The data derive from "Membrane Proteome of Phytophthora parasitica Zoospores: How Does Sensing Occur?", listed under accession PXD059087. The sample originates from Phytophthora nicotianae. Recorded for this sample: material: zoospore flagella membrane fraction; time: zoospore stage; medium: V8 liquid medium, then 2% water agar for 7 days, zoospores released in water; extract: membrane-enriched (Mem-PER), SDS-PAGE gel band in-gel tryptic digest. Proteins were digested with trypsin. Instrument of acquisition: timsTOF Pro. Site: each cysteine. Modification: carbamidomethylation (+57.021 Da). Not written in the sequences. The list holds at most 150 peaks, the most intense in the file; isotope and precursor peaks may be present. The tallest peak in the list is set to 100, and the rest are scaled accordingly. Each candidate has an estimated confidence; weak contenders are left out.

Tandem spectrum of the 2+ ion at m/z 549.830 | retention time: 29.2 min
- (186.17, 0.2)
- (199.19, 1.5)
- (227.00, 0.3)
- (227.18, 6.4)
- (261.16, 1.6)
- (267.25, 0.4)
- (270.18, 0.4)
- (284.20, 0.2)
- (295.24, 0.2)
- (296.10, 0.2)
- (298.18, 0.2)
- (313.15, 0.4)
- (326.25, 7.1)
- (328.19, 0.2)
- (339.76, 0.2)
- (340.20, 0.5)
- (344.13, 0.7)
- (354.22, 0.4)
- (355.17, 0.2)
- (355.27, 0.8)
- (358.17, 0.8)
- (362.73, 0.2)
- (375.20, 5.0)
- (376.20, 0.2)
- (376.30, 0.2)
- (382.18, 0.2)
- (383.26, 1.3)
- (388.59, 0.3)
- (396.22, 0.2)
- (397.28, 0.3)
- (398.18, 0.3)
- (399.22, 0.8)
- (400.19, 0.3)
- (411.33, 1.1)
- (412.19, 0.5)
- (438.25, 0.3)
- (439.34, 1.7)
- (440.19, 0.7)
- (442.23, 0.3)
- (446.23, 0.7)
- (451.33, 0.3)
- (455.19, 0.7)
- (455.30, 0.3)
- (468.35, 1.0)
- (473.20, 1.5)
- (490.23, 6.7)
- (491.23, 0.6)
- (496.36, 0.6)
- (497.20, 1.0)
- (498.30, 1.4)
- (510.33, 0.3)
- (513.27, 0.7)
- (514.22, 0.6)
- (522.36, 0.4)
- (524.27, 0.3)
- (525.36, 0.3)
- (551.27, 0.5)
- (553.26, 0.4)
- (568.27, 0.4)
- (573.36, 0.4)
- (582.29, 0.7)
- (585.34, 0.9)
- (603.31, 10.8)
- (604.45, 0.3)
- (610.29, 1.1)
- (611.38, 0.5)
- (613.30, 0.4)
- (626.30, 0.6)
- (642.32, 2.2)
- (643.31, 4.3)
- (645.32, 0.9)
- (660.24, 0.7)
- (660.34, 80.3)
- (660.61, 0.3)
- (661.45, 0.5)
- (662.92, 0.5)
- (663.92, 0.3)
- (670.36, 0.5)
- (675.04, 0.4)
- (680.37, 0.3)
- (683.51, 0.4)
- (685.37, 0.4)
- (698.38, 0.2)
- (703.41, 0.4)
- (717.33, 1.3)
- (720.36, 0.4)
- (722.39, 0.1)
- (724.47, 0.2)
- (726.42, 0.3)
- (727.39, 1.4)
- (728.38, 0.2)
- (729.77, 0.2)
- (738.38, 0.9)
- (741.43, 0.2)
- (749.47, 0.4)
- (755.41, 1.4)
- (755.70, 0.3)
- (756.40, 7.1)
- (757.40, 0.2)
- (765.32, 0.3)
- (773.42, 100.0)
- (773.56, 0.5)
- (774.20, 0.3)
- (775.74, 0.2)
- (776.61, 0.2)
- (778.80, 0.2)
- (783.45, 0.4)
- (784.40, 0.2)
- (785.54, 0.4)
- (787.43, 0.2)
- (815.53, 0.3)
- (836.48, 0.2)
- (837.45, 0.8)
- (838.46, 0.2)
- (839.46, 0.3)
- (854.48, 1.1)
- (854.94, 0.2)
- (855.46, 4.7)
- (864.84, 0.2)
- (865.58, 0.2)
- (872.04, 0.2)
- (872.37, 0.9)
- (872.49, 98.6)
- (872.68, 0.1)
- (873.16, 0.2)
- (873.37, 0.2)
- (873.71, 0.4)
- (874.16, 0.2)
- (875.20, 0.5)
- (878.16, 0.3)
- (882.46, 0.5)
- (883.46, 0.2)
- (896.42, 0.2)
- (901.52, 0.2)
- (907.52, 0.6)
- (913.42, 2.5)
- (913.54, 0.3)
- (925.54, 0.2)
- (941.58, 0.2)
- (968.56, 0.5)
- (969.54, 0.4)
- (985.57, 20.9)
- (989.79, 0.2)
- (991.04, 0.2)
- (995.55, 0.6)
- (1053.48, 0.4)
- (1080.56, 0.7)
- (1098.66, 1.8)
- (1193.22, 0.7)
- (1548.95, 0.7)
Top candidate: ILVLGLDNGGK (confidence 99%)
Mods: none; Elemental formula: C49H87N13O15; Calculated mass: 1097.6445 Da; Intensity explained: 86%; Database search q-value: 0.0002; Protein match: ADP-ribosylation factor-like protein 3 (AM587_10001320, W2M668); Organism: Phytophthora nicotianae; Neutral mass: 1097.645 Da
What each peak is: b2 227.18; y3 261.16; int. VLG 270.18; int. LGL 284.20; b3 326.25; y4 375.20; int. LGLD 399.22; int. GLDN 400.19; y5-17 473.20; y5 490.23; y6 603.31; y7-18 642.32; y7-17 643.31; y7 660.34; b7 724.47; y8-18 755.41; y8-17 756.40; y8-17 13C 757.40; y8 773.42; y9-18 854.48; y9-17 855.46; y9 872.49; y10 985.57; parent 1098.66